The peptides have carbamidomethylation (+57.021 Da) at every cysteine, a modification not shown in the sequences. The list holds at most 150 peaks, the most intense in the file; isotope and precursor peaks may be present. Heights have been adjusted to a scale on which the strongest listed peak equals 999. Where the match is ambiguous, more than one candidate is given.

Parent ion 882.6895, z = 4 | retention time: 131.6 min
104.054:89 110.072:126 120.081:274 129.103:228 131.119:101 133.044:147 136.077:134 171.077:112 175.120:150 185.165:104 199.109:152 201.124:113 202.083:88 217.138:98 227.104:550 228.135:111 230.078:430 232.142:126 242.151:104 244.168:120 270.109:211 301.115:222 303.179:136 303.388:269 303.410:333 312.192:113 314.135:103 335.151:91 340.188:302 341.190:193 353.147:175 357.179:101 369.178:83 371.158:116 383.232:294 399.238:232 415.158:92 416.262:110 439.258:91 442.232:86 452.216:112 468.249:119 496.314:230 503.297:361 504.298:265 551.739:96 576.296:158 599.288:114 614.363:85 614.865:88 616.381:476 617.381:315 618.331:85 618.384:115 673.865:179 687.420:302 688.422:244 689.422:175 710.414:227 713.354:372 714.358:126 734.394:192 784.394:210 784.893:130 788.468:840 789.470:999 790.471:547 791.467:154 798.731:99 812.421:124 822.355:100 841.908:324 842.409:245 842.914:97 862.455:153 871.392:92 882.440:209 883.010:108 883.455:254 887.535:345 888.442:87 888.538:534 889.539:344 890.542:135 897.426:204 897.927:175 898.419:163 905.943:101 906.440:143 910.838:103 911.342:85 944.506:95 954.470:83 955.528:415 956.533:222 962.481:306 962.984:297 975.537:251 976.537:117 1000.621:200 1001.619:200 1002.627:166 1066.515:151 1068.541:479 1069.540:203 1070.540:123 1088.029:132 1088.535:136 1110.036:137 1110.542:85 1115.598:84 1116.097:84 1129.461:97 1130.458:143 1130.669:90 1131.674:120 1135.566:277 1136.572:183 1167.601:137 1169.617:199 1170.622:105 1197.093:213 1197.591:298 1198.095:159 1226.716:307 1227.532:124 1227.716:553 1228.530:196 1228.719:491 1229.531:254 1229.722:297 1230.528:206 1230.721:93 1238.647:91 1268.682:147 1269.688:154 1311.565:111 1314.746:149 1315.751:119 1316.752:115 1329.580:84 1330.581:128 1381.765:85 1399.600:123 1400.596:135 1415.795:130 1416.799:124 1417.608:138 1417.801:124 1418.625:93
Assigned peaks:
- 1068.541: y_9+
- 713.354: y_5+
- 841.908: y_16++
- 962.481: y_18++
- 1197.591: y_23++ 13C
- 962.984: y_18++ 13C
- 1135.566: b_9+
- 120.081: imm(F)
- 975.537: b_8+
- 842.409: y_16++ 13C
- 301.115: internal-QN(+0.98)G
- 1197.093: y_23++
- 270.109: internal-PGD
- 784.394: y_15++
- 897.426: y_17-NH3++
- 1069.540: y_9+ 13C
- 734.394: b_6+
- 1136.572: b_9+ 13C
- 897.927: y_17-NH3++ 13C
- 1198.095: y_23++ 13C2
- 576.296: y_4+
- 862.455: b_7+
- 175.120: y_1+
- 133.044: imm(C(cam))
- 906.440: y_17++ 13C
- 1167.601: y_10+
- 784.893: y_15++ 13C
- 110.072: imm(H)
- 714.358: y_5+ 13C
- 812.421: y_6+
- 1070.540: y_9+ 13C2
- 976.537: b_8+ 13C
- 371.158: internal-PGDT
- 228.135: internal-AVG
- 357.179: y_5++
- 905.943: y_17++
- 217.138: a_2+
- 842.914: y_16++ 13C2
- 335.151: y_2+
- 1238.647: y_11+
- 104.054: imm(M)
- 442.232: y_7++
Best match: MLKDFVQLCPGDTVIQN(+0.98)GANSAVGQAVHQLCR (firm)
PTMs: deamidation on N17; Theoretical neutral mass: 3526.7119 Da; Neutral mass: 3526.729 Da

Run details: Biological source: Drosophila melanogaster. Proteins were proteolysed with trypsin. Fragmentation mode: HCD.